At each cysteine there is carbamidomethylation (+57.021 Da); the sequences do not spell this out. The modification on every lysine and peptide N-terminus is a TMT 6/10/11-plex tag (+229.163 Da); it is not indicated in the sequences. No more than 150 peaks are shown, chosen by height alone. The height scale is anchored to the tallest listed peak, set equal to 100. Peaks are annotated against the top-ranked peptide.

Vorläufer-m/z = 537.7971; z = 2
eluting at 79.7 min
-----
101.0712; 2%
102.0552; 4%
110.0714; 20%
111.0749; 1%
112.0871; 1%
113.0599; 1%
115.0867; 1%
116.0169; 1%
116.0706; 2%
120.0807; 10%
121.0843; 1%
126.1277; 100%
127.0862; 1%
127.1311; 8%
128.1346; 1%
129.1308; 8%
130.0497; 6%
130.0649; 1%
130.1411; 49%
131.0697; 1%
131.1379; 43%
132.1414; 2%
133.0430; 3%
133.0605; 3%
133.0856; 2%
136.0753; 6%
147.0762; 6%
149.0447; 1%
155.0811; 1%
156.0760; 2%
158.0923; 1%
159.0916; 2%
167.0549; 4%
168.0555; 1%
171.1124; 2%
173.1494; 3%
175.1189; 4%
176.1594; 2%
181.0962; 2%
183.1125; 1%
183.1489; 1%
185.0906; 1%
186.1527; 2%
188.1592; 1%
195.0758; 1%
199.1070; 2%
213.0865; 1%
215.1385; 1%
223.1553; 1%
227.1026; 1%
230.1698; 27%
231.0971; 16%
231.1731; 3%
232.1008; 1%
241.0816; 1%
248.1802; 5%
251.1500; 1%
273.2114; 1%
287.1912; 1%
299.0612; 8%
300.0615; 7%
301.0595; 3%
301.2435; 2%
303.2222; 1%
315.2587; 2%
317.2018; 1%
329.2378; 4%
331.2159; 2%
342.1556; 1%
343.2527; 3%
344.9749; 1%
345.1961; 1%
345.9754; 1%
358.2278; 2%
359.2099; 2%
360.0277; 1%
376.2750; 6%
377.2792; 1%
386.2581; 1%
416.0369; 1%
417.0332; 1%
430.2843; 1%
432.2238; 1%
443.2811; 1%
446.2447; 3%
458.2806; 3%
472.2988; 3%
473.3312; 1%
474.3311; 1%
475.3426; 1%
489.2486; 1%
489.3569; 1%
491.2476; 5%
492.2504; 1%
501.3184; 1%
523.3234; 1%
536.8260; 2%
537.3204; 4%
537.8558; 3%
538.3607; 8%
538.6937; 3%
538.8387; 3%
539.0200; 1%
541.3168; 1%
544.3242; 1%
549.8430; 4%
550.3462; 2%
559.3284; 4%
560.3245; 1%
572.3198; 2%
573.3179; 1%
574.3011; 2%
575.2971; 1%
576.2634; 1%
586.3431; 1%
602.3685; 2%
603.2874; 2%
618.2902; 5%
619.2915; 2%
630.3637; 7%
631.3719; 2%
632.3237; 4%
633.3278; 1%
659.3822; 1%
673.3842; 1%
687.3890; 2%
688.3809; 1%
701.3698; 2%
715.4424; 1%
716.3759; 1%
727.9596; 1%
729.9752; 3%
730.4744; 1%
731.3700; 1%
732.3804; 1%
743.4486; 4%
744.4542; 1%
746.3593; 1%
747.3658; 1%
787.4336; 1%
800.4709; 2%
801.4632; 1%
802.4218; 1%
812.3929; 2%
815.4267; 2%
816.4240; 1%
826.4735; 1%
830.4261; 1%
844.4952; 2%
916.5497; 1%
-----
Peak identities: y1 +R = 175.1189, y2 +R = 331.2159, y3 +D = 446.2447, y5 +DG = 618.2902, y6 +Q = 746.3593, b1 +V = 329.2378, b3 +QD = 572.3198, y1-NH3 = 158.0923, a1 = 301.2435, a3 = 544.3242, immonium Q = 101.0712, immonium R-NH3 = 112.0871, intact tag = 230.1698, reporter = 126.1277, reporter = 127.1311, reporter = 128.1346, reporter = 129.1308, reporter = 130.1411, reporter = 131.1379, reporter M+1 = 132.1414, intact tag M+1 = 231.1731, b3 M+1 = 573.3179, y5 M+1 = 619.2915
Proposed sequence: VQDGDRR
Estimated confidence: 0.60

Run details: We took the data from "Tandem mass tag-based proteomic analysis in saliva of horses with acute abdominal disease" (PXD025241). Organism(s): Equus caballus. Conditions of this sample: material: saliva; mixed conditions: acute abdominal disease and healthy horses with pooled internal standard. Digestion of the proteins employed trypsin. Data were collected on Q Exactive Plus.